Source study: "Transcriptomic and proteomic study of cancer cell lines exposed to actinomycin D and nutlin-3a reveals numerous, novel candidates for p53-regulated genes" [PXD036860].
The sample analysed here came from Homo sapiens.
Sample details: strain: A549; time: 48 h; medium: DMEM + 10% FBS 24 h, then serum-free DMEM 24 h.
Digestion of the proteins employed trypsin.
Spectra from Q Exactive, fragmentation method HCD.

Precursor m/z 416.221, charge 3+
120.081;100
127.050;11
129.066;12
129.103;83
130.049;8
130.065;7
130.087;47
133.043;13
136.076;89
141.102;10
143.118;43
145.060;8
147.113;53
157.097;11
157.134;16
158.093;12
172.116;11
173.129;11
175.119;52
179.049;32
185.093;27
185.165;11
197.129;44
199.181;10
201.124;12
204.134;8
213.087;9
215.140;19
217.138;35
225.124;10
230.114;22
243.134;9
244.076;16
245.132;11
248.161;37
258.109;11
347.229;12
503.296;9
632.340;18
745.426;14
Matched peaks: 175.119 = y1; 230.114 = a2; 632.340 = y5; 745.426 = y6; 158.093 = y1-17; 129.066 = b1; 258.109 = b2; 503.296 = y4
Likeliest peptide: [+57.0215]-AEMLLEEAKR
Match confidence: likely
Competing matches: AE[+57.0215]MLLEEAKR, unlikely
Same sequence; the site is what is uncertain.
Observed mass: 1245.641 Da